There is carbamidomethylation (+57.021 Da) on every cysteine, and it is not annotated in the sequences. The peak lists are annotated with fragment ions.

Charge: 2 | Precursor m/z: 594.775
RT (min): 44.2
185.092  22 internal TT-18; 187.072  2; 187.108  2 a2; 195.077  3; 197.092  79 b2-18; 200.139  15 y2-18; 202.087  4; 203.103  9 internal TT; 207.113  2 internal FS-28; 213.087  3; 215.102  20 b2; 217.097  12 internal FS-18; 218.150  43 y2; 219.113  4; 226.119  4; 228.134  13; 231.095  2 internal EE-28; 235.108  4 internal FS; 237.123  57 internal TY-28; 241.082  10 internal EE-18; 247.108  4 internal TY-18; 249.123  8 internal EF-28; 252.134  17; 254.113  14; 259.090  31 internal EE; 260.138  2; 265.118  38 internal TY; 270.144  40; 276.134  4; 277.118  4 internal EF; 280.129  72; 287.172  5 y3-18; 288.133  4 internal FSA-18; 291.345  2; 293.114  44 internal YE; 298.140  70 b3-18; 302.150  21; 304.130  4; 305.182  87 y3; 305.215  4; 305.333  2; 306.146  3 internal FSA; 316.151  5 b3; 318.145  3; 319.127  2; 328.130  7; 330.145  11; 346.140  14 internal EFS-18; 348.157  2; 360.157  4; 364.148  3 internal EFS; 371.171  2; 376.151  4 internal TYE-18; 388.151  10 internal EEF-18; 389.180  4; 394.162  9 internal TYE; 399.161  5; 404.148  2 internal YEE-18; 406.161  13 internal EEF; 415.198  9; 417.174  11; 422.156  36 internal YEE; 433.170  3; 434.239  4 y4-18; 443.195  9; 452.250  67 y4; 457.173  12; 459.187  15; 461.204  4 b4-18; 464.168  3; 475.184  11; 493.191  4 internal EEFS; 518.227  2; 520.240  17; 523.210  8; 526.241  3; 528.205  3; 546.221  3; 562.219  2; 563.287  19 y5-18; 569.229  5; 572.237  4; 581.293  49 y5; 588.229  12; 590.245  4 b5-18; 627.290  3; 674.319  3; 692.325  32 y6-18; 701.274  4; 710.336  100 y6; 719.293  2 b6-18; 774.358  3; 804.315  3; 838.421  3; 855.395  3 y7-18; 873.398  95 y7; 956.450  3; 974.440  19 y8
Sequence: [Acetyl]-ATTYEEFSAK (confidence 0.99)
Modified residues: acetylation on the N-terminus; Theoretical neutral mass: 1187.5346 Da; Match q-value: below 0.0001; Precursor neutral mass: 1187.535 Da

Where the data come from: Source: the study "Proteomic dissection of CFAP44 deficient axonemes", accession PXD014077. Species: Leishmania mexicana MHOM/GT/2001/U1103. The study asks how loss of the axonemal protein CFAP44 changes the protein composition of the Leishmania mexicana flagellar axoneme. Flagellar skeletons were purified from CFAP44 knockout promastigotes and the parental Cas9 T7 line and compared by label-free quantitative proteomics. Conditions of this sample: strain: MHOM/GT/2001/U1103 Cas9 T7; material: flagellar skeletons (axonemes) of promastigotes; genotype: parental (Cas9 T7); extract: detergent- and salt-insoluble flagellar skeleton fraction. Cleaved with trypsin. Precursors were fragmented using HCD; instrument: Q Exactive.